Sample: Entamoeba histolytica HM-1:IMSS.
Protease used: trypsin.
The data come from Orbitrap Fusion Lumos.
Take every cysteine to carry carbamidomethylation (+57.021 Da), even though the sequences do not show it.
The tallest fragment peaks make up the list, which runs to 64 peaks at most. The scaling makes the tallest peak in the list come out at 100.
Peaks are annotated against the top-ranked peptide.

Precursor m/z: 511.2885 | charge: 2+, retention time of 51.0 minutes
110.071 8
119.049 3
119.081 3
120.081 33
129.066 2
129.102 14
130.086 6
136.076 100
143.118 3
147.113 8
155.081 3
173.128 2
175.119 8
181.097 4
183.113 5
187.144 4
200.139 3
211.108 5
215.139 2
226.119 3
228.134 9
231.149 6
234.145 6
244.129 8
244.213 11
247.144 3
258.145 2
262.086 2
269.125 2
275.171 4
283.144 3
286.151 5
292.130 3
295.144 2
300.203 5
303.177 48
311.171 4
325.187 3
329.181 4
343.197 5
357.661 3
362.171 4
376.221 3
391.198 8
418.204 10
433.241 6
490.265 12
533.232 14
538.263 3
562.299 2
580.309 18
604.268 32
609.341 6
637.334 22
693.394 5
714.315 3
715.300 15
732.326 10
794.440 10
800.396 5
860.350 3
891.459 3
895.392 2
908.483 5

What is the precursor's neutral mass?
With 1.00728 as the proton mass, (m/z − 1.00728) × 2 = 1020.562 Da.

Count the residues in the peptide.
Residues: 9.

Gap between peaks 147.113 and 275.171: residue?
Subtraction gives 128.058, which matches the residue mass of glutamine (Q) (128.059).

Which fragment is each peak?
147.113 y1 +K
275.171 y2 +Q
376.221 y3 +T
433.241 y4 +G
580.309 y5 +F
693.394 y6 +I
794.440 y7 +T
908.483 y8 +N
228.134 b2 +LN
329.181 b3 +T
129.102 y1-H2O
130.086 y1-NH3
258.145 y2-NH3
562.299 y5-H2O
891.459 y8-NH3
211.108 b2-NH3
311.171 b3-H2O
200.139 a2
120.081 imm F

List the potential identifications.
LNTIFGTQK
Conf.: very high, 99%
Further peaks fit a co-eluting peptide: KDVFFYQADDQR (3+), giving y1 175.119, b2 244.129, y2 303.177, b3 343.197, y3 418.204, b4 490.265, y4 533.232, y5 604.268, b5 637.334, y6 732.326, b6 800.396, y7 895.392